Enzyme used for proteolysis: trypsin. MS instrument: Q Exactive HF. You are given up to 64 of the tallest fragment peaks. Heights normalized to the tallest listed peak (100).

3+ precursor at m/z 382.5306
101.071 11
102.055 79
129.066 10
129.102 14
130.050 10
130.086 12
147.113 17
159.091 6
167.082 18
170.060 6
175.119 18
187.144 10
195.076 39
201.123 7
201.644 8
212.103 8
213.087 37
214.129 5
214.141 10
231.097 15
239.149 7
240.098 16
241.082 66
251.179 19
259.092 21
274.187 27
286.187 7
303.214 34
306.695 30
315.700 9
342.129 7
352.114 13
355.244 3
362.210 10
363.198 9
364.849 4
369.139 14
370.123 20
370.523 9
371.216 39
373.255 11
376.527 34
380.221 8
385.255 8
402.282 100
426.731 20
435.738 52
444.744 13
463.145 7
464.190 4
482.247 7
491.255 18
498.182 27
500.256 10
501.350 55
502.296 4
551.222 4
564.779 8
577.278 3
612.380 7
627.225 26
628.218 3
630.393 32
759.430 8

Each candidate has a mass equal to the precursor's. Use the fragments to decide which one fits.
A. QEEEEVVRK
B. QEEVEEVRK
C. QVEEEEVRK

A, QEEEEVVRK.

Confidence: confident
Annotation:
mz,ion
147.113,y1
303.214,y2
402.282,y3
201.644,y3^2
501.350,y4
251.179,y4^2
630.393,y5
315.700,y5^2
759.430,y6
380.221,y6^2
444.744,y7^2
129.102,y1-H2O
130.086,y1-NH3
286.187,y2-NH3
385.255,y3-NH3
612.380,y5-H2O
306.695,y5-H2O^2
371.216,y6-H2O^2
435.738,y7-H2O^2
500.256,y8-H2O^2
240.098,b2-H2O
241.082,b2-NH3
369.139,b3-H2O
370.123,b3-NH3
498.182,b4-H2O
627.225,b5-H2O
101.071,a1
376.527,parent-H2O^3
231.097,EE-CO internal
259.092,EE internal
355.244,VVR internal
102.055,imm(E)